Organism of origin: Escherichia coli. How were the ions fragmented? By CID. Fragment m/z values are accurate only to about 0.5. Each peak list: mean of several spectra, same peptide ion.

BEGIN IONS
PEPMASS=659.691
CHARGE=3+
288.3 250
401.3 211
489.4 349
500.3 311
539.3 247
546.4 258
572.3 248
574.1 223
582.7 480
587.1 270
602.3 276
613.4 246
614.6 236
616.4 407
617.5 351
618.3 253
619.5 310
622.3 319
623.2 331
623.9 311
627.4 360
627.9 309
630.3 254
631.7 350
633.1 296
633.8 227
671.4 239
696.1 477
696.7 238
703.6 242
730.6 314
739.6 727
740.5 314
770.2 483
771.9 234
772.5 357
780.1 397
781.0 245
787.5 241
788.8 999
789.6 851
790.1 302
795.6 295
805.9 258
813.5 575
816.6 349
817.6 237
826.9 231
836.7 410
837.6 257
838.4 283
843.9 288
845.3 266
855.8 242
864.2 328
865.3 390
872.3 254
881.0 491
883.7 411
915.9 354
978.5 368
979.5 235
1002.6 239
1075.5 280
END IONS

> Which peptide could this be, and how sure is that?
DTALVSLISVNDLM[+15.9949]LQTK (prob. 0.99)

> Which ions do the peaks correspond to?
b3+ 288.3
b4+ 401.3
y4+ 489.4
b5+ or b10++ 500.3
y9++ 539.3
y10++ 582.7
b13++ 671.4
y12++ 696.1
y13++ 739.6
y14++ 788.8
b8+ 813.5
b16++ 865.3
y16++ 881.0
b17++ 915.9
y8+ 978.5
y8+ M+1 979.5

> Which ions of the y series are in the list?
y4, y8, y9, y10, y12, y13, y14 and y16.

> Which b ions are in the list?
b3, b4, b8, b13, b16 and b17.

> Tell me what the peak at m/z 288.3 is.
The peak at m/z 288.3 is the ion b3+, which here means the first 3 residues (DTA), charge 1+.